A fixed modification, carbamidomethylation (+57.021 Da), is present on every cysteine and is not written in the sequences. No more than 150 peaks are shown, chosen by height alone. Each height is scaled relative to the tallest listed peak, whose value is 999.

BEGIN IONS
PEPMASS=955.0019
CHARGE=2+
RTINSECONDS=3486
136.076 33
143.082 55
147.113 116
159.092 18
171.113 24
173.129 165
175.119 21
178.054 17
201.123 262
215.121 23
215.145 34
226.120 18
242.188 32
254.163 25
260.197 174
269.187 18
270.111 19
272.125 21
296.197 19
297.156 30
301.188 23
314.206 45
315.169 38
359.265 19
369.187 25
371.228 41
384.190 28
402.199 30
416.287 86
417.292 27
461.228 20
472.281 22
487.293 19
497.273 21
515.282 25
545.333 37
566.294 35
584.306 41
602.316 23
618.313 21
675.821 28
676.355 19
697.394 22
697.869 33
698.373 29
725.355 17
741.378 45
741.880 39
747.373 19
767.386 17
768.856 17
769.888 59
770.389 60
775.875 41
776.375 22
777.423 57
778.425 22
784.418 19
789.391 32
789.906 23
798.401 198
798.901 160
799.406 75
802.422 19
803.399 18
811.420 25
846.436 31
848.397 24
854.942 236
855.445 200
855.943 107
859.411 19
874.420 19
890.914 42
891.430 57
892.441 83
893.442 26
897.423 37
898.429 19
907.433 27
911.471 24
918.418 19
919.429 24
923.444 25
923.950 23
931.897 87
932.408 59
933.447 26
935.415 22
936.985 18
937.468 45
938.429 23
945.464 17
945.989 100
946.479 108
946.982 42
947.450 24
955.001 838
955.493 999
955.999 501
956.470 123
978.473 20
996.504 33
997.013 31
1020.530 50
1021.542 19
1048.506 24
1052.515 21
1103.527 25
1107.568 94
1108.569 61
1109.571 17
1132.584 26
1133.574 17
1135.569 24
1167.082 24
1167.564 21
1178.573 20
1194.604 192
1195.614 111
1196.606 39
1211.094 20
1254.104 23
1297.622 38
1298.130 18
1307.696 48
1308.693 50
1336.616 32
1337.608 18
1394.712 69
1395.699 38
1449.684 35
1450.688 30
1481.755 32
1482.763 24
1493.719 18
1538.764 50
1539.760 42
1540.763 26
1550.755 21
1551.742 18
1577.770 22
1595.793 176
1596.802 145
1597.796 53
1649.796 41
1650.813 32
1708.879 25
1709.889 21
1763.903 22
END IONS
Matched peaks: 147.11 y1, 260.20 y2, 359.27 y3, 416.29 y4, 545.33 y5, 777.42 y7, 892.44 y8, 1020.53 y9, 1107.57 y10, 1194.60 y11, 1307.70 y12, 1394.71 y13, 697.87 y13++, 1481.76 y14, 741.38 y14++, 1538.76 y15, 769.89 y15++, 1595.79 y16, 798.40 y16++, 1708.88 y17, 854.94 y17++, 911.47 y18++, 201.12 b2, 314.21 b3, 371.23 b4, 515.28 b6, 602.32 b7, 802.42 b9, 1132.58 b12, 1493.72 b15, 747.37 b15++, 1550.76 b16, 775.88 b16++, 1649.80 b17, 242.19 y2-H2O, 874.42 y8-H2O, 1577.77 y16-H2O, 789.39 y16-H2O++, 846.44 y17-NH3++, 296.20 b3-H2O, 497.27 b6-H2O, 584.31 b7-H2O, 697.39 b8-H2O, 784.42 b9-H2O, 173.13 a2, 945.99 prec-H2O++, 946.48 prec-NH3++, 955.00 prec++, 171.11 internal IG, 417.29 y4 iso1, 698.37 y13++ iso1, 741.88 y14++ iso1, 770.39 y15++ iso1, 776.38 b16++ iso1, 778.43 y7 iso1, 798.90 y16++ iso1, 799.41 y16++ iso2, 855.45 y17++ iso1, 855.94 y17++ iso2, 893.44 y8 iso1, 946.98 prec-NH3++ iso1, 1021.54 y9 iso1, 1108.57 y10 iso1, 1109.57 y10 iso2, 1195.61 y11 iso1, 1196.61 y11 iso2, 1308.69 y12 iso1, 1482.76 y14 iso1, 1539.76 y15 iso1, 1540.76 y15 iso2, 1596.80 y16 iso1, 1597.80 y16 iso2, 1709.89 y17 iso1
Match: SLIGGSSLSSKDTMEGVLK, secure
Mods: none
Formula: C80H141N21O30S
Monoisotopic mass: 1907.9874 Da
Intensity explained: 60%
Bonds covered: 17 of 18
Source protein: PsbP C-terminal domain-containing protein (Esi_0368_0002, D8LLI1)
Residues whose order the peaks leave open: T13-M14

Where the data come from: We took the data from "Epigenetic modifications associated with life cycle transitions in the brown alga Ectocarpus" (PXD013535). The origin of the sample is Ectocarpus siliculosus. Sample details: strain: Ec32; material: histones from isolated nuclei; extract: acid-extracted histones, SDS-PAGE gel band, protease digest. Proteolytic enzyme: trypsin. Acquired on Q Exactive HF-X with HCD.